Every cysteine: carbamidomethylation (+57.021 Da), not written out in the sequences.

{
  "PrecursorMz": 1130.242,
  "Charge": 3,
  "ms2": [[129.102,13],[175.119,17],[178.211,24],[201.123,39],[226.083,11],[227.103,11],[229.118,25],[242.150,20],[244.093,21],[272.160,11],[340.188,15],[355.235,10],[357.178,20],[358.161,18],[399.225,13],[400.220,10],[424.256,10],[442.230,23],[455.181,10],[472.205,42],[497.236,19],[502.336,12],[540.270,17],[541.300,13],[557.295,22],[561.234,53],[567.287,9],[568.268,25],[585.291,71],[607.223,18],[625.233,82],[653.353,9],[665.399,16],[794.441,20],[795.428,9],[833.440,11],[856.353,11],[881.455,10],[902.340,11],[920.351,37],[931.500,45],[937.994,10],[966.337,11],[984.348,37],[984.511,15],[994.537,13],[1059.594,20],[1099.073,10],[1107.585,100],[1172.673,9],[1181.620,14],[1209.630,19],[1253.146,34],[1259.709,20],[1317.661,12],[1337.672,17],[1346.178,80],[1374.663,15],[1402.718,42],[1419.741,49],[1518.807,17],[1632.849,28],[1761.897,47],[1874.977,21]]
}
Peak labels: 175.119 is y1; 201.123 is a2; 226.083 is internal EN-H2O; 227.103 is internal PE; 229.118 is b2; 244.093 is internal EN; 340.188 is internal PEL; 357.178 is internal IEN; 358.161 is b3; 455.181 is b4-NH3; 472.205 is b4; 502.336 is y4; 557.295 is a5; 568.268 is b5-NH3; 585.291 is b5; 665.399 is y5; 794.441 is y6; 881.455 is y14++; 931.500 is y7; 937.994 is y15++; 994.537 is y16++; 1059.594 is y8; 1099.073 is y18-NH3++; 1107.585 is y18++; 1172.673 is y9; 1209.630 is y20++; 1253.146 is y21++; 1259.709 is y10; 1317.661 is y22++; 1337.672 is y23-NH3++; 1346.178 is y23++; 1402.718 is y24++; 1419.741 is y11; 1518.807 is y12; 1632.849 is y13; 1761.897 is y14; 1874.977 is y15
Likeliest peptide: DIENLIGESGFPELIENVCSLKHEYTLIR (0.99)
Mods: only the fixed ones
Formula: C150H238N38O49S
Intensity explained: 66%
Neutral mass: 3387.704 Da
Order not fixed by the main ion series: D1-I2, G10-F11, P12-E13, T26-I28

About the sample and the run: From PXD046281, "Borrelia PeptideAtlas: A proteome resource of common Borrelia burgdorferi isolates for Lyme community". The sample was taken from Borreliella burgdorferi. Sample conditions: run type: fraction series; strain: B31-5A4; extract: total proteome, high pH reversed-phase fractionation; fraction: fraction 7.